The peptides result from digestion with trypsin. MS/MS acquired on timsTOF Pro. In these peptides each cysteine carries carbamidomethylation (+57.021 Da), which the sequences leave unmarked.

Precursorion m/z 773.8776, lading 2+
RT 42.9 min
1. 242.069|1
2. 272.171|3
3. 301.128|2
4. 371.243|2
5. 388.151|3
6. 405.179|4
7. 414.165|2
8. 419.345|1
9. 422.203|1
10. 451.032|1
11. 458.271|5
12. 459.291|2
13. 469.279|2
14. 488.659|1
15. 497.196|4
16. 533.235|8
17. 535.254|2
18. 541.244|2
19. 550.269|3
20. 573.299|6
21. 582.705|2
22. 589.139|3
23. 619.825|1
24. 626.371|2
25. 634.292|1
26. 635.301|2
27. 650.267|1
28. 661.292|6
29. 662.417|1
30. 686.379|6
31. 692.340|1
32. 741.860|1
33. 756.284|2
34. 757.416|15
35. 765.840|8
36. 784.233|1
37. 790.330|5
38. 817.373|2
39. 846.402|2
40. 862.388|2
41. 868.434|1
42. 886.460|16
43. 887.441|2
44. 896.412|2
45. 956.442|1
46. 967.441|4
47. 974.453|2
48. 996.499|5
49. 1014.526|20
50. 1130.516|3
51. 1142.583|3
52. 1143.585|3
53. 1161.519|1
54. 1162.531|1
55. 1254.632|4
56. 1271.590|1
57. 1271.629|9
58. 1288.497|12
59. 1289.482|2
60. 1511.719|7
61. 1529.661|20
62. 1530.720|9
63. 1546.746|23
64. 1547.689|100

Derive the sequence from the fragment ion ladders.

The precursor sits at m/z 773.8776 with charge 2+, so the neutral mass is 1545.741 Da.

y ladder, read from the C-terminal end, beginning with water plus a proton (19.018):
y2 272.171: +253.153 = possibly P + R
y3 371.243: +99.072 = V
y4 458.271: +87.028 = S
y5 573.299: +115.028 = D
y6 686.379: +113.080 = L/I
y7 757.416: +71.037 = A
y8 886.460: +129.044 = E
y9 1014.526: +128.066 = Q
y10 1142.583: +128.057 = Q
y11 1271.629: +129.046 = E
Last y -> MH+ (whole peptide): 275.12 = possibly F + Q, or K + M(+15.99)

Reading the b ions from the N-terminus, with a proton (1.007) as the start:
b ion 405.179: +404.172 = an unassigned stretch
b ion 533.235: +128.056 = Q
b ion 661.292: +128.057 = Q
b ion 790.330: +129.038 = E
b ion 974.453: +184.123 = possibly A + L/I

These singly charged ions give only part of the sequence: [275.12]EQQEALDSV[253.153]. Any L could be I.

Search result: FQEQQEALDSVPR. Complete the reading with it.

275.12 Da is FQ, whose residues add up to 275.127.
253.153 Da is PR, whose residues add up to 253.154.
The whole peptide comes to 1545.742 Da, against 1545.741 measured.

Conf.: very strong
Peak identities:
* 272.171 = y2+
* 371.243 = y3+
* 388.151 = b3-NH3+
* 405.179 = b3+
* 458.271 = y4+
* 533.235 = b4+
* 573.299 = y5+
* 661.292 = b5+
* 686.379 = y6+
* 757.416 = y7+
* 790.330 = b6+
* 886.460 = y8+
* 956.442 = b8-H2O+
* 974.453 = b8+
* 996.499 = y9-H2O+
* 1014.526 = y9+
* 1142.583 = y10+
* 1143.585 = y10+ M+1
* 1271.629 = y11+
* 1546.746 = prec+